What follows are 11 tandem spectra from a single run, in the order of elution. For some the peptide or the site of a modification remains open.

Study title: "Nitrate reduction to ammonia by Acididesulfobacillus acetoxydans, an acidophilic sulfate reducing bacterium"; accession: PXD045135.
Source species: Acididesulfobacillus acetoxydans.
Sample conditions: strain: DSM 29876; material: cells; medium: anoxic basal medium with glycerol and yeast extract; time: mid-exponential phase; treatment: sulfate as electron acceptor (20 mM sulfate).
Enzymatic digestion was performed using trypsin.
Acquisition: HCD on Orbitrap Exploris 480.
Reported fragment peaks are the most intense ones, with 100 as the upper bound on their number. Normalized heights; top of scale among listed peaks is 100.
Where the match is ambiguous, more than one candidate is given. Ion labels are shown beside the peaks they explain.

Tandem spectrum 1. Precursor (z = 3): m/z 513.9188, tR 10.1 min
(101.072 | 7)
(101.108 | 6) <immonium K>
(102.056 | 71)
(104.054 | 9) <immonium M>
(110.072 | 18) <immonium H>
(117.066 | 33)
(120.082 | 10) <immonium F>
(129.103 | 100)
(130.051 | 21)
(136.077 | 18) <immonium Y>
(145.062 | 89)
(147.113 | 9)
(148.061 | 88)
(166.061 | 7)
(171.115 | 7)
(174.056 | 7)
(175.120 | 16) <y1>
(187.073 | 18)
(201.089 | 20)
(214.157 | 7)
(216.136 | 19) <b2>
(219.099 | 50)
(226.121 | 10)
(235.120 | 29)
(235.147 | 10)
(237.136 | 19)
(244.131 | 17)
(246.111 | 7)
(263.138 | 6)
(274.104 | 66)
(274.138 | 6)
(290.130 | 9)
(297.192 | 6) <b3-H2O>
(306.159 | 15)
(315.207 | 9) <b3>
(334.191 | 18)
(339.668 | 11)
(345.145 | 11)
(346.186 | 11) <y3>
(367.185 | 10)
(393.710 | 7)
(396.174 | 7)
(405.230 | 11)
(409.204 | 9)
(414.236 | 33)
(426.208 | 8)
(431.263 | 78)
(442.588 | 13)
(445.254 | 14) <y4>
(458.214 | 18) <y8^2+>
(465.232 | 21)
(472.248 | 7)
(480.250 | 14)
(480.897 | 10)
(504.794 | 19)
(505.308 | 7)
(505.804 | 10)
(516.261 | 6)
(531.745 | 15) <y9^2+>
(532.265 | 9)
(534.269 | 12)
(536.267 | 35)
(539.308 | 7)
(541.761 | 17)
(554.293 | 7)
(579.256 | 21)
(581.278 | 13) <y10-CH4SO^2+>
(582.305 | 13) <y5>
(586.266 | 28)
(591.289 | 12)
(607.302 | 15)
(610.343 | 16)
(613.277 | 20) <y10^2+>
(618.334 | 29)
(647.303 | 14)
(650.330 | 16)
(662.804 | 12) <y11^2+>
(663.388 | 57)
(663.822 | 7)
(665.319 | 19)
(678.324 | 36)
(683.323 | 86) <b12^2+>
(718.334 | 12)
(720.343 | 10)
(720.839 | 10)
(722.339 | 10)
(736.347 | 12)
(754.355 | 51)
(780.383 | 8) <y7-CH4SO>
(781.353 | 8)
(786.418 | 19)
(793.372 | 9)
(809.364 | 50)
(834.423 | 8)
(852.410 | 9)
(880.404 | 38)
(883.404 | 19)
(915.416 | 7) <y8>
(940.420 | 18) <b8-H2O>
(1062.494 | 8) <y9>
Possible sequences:
1. SKVYFADM(+15.99)HVNGR (99%)
Looks chimeric with: SGEAPHVMAE (2+, m/z 514.23): b2 145.062, y1 148.061, y2 219.099, b3 274.104, b4 345.145, b6 579.256, y5 586.266, b7 678.324, y7 754.355, b8 809.364, b9 880.404, y8 883.404

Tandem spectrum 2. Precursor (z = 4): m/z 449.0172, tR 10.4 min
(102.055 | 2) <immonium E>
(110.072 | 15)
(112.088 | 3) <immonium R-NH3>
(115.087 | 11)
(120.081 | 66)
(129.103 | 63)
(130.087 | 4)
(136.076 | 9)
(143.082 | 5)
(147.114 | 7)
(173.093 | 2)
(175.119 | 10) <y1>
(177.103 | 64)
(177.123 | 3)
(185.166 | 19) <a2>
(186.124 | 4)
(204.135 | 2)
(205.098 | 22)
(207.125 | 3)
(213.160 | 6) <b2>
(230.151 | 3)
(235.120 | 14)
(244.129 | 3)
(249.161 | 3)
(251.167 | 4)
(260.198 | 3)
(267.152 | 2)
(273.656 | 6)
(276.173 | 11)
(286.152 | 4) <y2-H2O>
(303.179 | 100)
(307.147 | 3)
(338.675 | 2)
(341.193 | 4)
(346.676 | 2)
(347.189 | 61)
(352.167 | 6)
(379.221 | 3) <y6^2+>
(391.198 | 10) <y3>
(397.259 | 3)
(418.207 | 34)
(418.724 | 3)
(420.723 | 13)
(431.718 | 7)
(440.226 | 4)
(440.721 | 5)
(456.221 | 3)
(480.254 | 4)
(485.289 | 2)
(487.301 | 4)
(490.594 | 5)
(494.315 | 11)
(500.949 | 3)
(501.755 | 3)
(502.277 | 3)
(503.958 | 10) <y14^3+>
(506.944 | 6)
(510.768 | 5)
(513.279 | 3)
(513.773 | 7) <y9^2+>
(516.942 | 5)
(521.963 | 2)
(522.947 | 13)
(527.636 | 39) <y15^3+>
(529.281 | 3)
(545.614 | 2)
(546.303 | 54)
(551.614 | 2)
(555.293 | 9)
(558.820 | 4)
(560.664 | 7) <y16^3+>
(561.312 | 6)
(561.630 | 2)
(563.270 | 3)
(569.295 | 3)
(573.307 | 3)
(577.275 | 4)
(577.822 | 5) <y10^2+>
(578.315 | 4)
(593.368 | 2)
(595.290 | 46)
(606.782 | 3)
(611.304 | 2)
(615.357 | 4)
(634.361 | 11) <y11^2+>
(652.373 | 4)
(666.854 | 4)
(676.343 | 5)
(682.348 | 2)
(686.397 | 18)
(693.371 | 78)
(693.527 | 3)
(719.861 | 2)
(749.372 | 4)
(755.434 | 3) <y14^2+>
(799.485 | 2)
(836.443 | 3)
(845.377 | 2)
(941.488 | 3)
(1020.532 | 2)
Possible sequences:
1. LVAGGKLKPGDRLPSER (90%)
Looks chimeric with: TKPHVNVGTIGHVDHGK (4+, m/z 449.75): y1 147.114, y2 204.135, b2 230.151, y3 341.193, y4 456.221, y5 555.293, y7 749.372, y10 1020.532

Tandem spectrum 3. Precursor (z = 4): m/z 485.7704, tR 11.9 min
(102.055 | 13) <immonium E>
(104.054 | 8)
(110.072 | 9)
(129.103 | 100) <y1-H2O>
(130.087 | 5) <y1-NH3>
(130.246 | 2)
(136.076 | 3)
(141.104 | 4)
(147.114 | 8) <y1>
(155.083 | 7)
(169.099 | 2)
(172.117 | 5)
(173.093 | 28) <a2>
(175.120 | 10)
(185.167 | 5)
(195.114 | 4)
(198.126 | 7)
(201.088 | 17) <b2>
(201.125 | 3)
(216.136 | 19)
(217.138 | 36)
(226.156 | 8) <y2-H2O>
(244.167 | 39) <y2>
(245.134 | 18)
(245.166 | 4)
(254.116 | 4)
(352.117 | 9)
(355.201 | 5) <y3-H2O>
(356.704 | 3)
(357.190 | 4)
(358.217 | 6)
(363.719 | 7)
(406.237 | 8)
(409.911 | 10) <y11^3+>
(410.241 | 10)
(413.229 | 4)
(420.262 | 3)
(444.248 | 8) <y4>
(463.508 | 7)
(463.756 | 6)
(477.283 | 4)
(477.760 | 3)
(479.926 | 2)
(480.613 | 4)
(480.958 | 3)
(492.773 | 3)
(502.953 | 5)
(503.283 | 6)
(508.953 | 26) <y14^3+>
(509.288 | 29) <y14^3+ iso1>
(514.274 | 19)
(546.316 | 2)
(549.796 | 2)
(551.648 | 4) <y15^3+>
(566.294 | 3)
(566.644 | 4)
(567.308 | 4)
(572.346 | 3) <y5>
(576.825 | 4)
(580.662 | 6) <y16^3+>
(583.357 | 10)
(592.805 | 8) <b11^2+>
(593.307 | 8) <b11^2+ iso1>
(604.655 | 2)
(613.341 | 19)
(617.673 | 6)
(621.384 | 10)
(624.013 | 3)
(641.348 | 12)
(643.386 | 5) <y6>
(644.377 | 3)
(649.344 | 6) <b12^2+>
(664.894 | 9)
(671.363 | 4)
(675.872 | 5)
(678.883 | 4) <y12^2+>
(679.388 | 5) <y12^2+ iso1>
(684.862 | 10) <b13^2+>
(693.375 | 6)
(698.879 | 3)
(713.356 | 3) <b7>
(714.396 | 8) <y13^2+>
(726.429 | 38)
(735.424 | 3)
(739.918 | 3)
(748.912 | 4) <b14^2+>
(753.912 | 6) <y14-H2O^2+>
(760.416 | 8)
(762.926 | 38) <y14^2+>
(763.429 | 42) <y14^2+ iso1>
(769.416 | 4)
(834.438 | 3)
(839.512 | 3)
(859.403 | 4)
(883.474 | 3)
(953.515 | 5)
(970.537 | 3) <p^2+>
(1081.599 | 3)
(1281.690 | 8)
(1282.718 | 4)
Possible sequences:
1. AESKPAEVRESIAKAEPK (99%)

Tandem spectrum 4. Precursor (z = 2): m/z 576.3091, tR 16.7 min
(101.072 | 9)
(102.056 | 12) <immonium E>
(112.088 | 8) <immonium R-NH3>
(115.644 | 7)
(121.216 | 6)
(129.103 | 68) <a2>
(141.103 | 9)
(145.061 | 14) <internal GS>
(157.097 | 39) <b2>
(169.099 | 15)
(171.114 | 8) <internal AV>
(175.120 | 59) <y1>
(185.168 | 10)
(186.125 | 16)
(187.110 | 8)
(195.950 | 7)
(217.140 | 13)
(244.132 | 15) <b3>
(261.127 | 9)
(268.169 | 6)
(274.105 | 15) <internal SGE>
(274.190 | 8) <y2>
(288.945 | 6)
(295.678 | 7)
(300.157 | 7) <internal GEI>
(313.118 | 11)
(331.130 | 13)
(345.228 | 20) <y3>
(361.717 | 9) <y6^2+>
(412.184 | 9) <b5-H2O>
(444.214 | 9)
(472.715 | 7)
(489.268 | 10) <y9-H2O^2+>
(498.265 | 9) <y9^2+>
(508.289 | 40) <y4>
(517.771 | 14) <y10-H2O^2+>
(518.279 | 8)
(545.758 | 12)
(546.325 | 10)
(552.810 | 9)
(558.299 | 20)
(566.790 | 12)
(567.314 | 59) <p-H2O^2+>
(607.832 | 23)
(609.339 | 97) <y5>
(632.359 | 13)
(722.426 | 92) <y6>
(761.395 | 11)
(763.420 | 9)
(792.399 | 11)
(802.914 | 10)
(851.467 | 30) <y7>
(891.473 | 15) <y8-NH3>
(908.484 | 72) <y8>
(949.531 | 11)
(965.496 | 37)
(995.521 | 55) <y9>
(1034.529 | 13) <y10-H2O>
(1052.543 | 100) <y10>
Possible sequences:
1. VGSGEITYAVR (99%)

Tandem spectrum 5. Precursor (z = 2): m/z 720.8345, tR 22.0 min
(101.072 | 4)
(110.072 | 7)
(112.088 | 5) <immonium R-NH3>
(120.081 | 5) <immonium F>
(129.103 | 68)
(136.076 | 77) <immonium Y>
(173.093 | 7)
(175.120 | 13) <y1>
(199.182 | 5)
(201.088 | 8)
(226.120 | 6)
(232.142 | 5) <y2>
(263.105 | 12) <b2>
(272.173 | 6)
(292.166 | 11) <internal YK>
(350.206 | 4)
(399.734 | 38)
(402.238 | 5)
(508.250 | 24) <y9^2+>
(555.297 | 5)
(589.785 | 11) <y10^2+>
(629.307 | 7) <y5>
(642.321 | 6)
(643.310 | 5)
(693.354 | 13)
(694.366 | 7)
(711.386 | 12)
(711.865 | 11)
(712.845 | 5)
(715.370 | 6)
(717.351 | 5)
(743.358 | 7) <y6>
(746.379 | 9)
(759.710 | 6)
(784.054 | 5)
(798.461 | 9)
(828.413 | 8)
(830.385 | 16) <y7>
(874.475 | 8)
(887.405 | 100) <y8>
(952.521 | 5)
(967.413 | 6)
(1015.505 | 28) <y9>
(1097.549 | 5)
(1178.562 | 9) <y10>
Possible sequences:
1. (+42.01)-GYYKGSNYSFGR (99%)

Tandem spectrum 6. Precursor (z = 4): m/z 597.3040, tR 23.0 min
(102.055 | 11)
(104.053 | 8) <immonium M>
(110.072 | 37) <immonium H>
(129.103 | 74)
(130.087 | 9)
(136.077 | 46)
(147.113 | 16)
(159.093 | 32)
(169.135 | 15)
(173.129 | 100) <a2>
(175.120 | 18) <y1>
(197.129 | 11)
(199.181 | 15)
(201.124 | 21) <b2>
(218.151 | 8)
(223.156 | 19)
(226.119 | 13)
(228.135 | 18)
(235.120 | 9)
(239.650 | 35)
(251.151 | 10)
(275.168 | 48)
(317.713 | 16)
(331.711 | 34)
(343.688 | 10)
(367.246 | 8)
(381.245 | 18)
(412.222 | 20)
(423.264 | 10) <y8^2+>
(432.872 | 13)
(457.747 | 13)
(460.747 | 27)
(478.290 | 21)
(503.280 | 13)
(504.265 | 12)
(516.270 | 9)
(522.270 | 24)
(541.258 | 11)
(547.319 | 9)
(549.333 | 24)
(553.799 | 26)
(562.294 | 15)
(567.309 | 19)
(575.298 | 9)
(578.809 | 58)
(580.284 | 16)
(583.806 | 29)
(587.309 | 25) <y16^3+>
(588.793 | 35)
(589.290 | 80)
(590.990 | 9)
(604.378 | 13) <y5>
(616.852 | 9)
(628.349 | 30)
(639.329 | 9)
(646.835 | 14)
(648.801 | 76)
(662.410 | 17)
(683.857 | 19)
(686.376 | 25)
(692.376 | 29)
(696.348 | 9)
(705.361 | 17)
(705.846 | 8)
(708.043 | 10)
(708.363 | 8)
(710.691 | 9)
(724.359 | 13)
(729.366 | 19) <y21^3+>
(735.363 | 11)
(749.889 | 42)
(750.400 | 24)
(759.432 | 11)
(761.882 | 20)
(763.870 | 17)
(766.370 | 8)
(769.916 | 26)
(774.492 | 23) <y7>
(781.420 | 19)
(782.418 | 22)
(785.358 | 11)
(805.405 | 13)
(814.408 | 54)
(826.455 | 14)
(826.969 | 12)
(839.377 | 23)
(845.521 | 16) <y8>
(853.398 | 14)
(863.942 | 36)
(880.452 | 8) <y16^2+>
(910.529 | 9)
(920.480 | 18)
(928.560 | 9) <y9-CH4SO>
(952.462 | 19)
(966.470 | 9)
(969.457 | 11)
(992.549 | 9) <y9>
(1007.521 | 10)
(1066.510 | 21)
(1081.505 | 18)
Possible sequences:
1. SLGSANPHNMVNATM(+15.99)AGLTSLKR (80%)
2. SLGSANPHNM(+15.99)VNATMAGLTSLKR (10%)

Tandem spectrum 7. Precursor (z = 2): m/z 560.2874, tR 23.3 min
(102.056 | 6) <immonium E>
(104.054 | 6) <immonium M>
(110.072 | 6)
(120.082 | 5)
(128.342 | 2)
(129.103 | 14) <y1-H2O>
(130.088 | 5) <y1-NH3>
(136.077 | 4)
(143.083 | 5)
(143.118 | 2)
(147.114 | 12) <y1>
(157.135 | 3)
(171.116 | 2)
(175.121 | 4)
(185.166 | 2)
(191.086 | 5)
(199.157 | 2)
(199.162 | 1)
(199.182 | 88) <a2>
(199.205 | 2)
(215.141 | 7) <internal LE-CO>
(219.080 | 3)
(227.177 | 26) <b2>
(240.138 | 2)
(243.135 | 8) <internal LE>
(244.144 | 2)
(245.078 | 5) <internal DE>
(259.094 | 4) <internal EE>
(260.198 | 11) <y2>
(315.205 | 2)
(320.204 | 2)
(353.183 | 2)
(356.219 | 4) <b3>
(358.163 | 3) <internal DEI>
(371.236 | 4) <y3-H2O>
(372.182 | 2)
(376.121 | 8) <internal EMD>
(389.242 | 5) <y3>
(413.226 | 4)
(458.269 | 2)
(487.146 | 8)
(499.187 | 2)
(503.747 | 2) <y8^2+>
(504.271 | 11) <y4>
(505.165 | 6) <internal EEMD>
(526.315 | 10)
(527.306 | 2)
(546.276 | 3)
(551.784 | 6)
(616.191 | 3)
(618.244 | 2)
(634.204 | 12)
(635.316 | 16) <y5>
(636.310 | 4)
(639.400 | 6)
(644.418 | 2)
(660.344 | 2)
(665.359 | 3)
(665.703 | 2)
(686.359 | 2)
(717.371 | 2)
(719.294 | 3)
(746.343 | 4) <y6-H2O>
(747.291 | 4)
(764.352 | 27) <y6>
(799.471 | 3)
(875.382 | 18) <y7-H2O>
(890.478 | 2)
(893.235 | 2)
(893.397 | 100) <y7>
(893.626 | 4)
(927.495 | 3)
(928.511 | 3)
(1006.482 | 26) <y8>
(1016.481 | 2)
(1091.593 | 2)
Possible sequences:
1. LLEEMDEIK (99%)

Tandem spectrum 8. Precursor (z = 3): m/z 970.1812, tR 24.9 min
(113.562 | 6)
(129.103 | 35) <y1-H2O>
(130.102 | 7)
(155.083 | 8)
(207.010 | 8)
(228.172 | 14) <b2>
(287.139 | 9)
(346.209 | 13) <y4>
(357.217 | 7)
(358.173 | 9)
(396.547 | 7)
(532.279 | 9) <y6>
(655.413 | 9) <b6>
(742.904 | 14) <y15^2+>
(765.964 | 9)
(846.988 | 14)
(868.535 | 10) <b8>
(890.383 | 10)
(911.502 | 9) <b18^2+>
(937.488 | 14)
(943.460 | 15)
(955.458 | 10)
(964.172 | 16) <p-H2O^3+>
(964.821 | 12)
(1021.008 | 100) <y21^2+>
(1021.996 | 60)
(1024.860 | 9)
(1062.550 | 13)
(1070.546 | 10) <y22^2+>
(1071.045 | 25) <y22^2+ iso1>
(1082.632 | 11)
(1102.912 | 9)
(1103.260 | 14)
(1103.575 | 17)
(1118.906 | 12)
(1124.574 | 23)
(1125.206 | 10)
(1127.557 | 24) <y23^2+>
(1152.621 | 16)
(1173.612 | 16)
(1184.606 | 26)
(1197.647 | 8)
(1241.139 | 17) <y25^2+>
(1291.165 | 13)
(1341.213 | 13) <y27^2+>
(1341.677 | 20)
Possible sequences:
1. VKTVNINVPAGSEDGLNLRLNGDGEAGAK (90%)

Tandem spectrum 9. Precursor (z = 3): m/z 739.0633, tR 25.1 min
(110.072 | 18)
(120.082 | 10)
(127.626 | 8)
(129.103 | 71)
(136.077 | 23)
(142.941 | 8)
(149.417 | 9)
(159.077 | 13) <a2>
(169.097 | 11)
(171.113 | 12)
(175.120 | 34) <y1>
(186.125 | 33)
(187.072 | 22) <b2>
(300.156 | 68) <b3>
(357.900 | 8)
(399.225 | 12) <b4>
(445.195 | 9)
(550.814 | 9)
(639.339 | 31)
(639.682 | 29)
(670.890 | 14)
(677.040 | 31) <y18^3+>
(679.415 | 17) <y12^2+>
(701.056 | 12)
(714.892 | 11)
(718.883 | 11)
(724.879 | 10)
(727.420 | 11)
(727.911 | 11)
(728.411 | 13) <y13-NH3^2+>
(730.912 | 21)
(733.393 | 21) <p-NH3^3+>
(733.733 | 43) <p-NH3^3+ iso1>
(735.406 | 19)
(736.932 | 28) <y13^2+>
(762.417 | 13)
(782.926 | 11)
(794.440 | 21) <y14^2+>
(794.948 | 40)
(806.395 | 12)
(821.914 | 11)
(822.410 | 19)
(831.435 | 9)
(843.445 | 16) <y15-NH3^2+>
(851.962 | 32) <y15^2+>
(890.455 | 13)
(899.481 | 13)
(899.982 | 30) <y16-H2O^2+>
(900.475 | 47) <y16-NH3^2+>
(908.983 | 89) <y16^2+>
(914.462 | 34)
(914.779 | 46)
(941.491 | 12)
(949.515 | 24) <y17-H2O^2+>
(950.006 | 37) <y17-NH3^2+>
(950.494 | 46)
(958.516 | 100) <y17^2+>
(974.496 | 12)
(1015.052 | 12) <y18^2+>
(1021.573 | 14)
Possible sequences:
1. DAIVNDDDMIAALRSGRVKR (90%)

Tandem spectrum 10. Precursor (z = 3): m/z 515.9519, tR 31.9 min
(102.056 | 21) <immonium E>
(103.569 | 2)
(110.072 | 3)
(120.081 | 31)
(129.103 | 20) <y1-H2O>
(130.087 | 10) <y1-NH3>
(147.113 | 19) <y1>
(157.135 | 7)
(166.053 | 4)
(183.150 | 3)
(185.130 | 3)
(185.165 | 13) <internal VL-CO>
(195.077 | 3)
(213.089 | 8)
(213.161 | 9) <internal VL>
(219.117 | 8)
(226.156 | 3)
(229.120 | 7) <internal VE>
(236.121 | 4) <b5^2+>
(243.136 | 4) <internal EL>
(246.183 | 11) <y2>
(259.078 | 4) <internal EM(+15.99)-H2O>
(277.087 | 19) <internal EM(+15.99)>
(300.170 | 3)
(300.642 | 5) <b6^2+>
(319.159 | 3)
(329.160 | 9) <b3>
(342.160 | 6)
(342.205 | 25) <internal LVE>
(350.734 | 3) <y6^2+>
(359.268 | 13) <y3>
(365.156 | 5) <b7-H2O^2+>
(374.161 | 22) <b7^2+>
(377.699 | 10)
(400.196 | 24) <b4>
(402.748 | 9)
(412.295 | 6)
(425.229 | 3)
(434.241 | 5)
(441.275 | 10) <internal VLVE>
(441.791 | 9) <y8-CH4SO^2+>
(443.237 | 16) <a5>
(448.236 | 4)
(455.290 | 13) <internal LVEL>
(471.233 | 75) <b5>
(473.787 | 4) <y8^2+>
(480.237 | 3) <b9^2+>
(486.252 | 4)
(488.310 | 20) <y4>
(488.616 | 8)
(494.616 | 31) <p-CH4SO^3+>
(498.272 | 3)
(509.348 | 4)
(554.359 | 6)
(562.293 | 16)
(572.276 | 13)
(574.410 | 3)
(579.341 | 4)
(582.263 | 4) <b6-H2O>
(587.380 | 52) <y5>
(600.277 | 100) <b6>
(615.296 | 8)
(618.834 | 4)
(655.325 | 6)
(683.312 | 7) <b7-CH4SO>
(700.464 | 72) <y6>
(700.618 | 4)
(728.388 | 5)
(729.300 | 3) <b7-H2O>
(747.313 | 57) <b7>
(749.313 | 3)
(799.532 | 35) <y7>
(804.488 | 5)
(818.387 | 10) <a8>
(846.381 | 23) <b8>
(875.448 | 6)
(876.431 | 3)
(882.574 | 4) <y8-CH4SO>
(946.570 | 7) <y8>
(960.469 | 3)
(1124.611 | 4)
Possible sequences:
1. RGDAAEM(+15.99)VLVELVK (99%)
Looks chimeric with: ALKVPLNEDGFFLEAHMK (4+, m/z 515.53): b2 185.130, b4 412.295, y4 486.252, b5 509.348, y5 615.296, y7 875.448

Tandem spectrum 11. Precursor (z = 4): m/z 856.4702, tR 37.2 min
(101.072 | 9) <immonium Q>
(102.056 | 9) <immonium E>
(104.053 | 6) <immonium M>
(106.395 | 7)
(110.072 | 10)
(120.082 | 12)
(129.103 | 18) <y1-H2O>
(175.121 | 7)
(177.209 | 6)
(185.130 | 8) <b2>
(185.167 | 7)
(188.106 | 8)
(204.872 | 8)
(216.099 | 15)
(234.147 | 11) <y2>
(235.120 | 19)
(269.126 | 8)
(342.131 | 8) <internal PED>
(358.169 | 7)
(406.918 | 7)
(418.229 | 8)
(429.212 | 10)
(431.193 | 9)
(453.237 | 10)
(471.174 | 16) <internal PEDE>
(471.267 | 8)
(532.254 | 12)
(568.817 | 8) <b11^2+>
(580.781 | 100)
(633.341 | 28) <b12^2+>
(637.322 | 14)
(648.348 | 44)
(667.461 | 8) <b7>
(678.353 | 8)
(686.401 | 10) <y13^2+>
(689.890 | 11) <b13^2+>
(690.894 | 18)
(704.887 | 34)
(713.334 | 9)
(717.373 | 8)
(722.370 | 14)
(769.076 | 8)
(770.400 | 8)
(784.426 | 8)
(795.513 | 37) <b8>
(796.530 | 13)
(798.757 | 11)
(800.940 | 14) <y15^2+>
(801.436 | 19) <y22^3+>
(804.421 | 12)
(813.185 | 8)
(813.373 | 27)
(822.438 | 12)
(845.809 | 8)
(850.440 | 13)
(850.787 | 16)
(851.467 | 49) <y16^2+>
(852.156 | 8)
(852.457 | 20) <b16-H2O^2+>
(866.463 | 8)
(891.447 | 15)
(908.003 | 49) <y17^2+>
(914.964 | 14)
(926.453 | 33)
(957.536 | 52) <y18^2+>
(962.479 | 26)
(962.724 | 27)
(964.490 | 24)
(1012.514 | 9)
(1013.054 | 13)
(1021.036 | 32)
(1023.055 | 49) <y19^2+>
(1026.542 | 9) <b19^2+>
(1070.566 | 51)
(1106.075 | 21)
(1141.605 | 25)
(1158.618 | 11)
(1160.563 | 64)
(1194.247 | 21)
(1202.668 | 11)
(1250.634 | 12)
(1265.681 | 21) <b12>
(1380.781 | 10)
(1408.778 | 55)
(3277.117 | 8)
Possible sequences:
1. LAGVKVVQPEDELMVITNDGLITRQEVAGISK (90%)